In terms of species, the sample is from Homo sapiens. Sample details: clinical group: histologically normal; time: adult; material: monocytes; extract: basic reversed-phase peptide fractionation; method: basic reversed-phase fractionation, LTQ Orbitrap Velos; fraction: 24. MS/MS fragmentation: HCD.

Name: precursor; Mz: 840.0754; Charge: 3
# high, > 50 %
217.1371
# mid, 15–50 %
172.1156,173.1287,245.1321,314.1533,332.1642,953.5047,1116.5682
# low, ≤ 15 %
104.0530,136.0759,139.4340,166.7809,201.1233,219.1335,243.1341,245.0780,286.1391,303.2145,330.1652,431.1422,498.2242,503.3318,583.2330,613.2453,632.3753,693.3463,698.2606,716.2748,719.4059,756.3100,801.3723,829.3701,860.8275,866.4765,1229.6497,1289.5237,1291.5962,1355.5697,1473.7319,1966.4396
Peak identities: 104.0530 is imm. M | 136.0759 is imm. Y | 173.1287 is internal-IS-CO | 201.1233 is internal-IS | 217.1371 is a(2) | 243.1341 is internal-LE | 245.0780 is internal-ED | 245.1321 is b(2) | 286.1391 is internal-DGL | 303.2145 is y(2) | 314.1533 is b(3)-H2O | 330.1652 is internal-SLE | 332.1642 is b(3) | 431.1422 is internal-EGED | 503.3318 is y(4) | 632.3753 is y(5) | 719.4059 is y(6) | 866.4765 is y(7) | 953.5047 is y(8) | 1116.5682 is y(9) | 1229.6497 is y(10) | 1473.7319 is y(12)
Leading candidate: MISLEGEDGLDEIYSFSESLRK
Confidence in the match: very high
Modifications: none; Error: +3.9 ppm; Explained intensity: 83%; Taxon: Homo sapiens; Neutral mass: 2517.204 Da